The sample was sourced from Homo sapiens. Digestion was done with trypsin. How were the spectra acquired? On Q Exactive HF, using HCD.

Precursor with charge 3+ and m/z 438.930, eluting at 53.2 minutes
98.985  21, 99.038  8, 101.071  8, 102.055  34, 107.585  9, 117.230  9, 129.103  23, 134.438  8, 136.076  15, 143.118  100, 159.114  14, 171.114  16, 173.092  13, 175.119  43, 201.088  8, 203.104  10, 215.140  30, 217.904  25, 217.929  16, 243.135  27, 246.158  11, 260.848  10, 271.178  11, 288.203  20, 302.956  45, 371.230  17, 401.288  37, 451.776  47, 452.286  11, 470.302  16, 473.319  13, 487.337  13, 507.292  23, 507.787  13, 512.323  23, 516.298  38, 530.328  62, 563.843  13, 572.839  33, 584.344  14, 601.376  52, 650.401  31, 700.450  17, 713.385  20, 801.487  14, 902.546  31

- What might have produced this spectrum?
  GLLETTVQKVAR
Est. probability: 0.99

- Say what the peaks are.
  101.071 imm(Q), 102.055 imm(E), 143.118 a2, 171.114 b2, 175.119 y1, 203.104 internal-TT, 215.140 internal-LE-CO, 243.135 internal-LE, 246.158 y2, 451.776 y8(2+), 473.319 y4, 507.292 y9-H2O(2+), 507.787 y9-NH3(2+), 516.298 y9(2+), 572.839 y10(2+), 601.376 y5, 700.450 y6, 801.487 y7, 902.546 y8
Further peaks fit a co-eluting peptide: KLEVNEAELLR [z=3] - 288.203 y2, 371.230 b3, 401.288 y3, 470.302 b4, 530.328 y4, 584.344 b5, 713.385 b6